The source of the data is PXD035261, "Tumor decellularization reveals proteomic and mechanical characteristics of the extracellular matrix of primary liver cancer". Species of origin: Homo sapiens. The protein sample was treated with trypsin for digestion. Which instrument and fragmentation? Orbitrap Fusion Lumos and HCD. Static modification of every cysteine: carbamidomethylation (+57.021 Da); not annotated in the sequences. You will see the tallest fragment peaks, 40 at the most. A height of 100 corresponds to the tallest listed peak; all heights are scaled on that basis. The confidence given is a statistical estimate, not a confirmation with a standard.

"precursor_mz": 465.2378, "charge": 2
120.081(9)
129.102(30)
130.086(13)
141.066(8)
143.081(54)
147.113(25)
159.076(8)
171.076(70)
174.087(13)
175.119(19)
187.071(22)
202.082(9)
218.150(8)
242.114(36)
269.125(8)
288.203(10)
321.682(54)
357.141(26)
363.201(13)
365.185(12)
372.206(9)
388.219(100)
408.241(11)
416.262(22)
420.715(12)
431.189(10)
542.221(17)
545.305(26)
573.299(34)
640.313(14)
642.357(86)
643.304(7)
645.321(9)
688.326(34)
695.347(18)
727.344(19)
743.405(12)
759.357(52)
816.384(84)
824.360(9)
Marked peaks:
175.119  y1 +R
416.262  y3 +LQ
545.305  y4 +E
642.357  y5 +P
321.682  y5^2+
743.405  y6 +T
372.206  y6^2+
187.071  b2 +AD
363.201  y6-18^2+
420.715  y7-18^2+
159.076  a2
Peptide: ADTPELQR (98%)
Elemental formula: C38H64N12O15
Calculated monoisotopic mass: 928.4614 Da
Intensity explained: 27%
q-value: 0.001
Measured neutral mass: 928.461 Da